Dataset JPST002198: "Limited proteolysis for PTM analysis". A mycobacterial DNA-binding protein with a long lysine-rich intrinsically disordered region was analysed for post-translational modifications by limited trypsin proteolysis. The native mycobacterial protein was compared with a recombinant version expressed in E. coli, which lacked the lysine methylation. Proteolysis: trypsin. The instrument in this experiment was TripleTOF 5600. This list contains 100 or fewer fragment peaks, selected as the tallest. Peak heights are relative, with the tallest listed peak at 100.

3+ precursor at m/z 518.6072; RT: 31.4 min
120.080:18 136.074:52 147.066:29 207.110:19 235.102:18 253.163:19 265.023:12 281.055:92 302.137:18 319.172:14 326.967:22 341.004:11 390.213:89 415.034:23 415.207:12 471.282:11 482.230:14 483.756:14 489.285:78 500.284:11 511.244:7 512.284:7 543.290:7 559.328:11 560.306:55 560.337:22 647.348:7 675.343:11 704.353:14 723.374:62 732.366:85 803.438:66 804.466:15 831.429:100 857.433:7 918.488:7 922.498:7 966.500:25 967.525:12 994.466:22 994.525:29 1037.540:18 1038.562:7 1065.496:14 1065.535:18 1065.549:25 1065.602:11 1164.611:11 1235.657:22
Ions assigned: 319.172 (y3), 390.213 (y4), 489.285 (y5), 560.306 (y6), 723.374 (y7), 675.343 (b5), 732.366 (b6), 831.429 (b7), 1065.535 (b9), 1164.611 (b10), 1235.657 (b11), 543.290 (y6-NH3), 253.163 (b2-NH3), 511.244 (b4-NH3), 647.348 (a5), 803.438 (a7), 1037.540 (a9), 120.080 (immonium F), 136.074 (immonium Y)
Candidate: LREEFGVYAVASGR
Posterior probability: 0.99
Modifications: none; Calculated mass: 1552.7998 Da; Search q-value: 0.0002; Measured neutral mass: 1552.800 Da